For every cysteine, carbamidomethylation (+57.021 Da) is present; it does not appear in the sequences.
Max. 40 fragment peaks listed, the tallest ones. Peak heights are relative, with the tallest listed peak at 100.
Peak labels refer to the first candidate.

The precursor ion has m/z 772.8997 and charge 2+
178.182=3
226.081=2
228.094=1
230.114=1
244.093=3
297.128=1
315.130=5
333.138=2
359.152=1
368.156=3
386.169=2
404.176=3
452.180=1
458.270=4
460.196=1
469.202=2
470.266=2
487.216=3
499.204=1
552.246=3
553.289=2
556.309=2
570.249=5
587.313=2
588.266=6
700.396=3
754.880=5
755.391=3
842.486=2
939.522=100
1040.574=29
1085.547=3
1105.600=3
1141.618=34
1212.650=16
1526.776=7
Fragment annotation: 939.52 is y9, 1141.62 is y11, 1040.57 is y10, 1212.65 is y12, 588.27 is b7-H2O, 315.13 is b4-H2O, 458.27 is y4, 244.09 is b3-H2O, 404.18 is b5, 487.22 is b6-H2O, 700.40 is y6, 386.17 is b5-H2O, 587.31 is y5, 470.27 is y9²⁺, 333.14 is b4, 230.11 is internal-SAA
Rank 1: SSSAATTPAALESPVR
P(correct): 0.99
Elemental formula: C64H109N19O25; Monoisotopic mass: 1543.7842 Da; Mass error: +0.4 ppm; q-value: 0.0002; Neutral mass: 1543.785 Da; Order not shown by the fragments: S1-A4, P8-A10, S13-R16

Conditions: Origin (species): Drosophila melanogaster. The proteins underwent trypsin digestion. The peptides were measured on Orbitrap Fusion Lumos.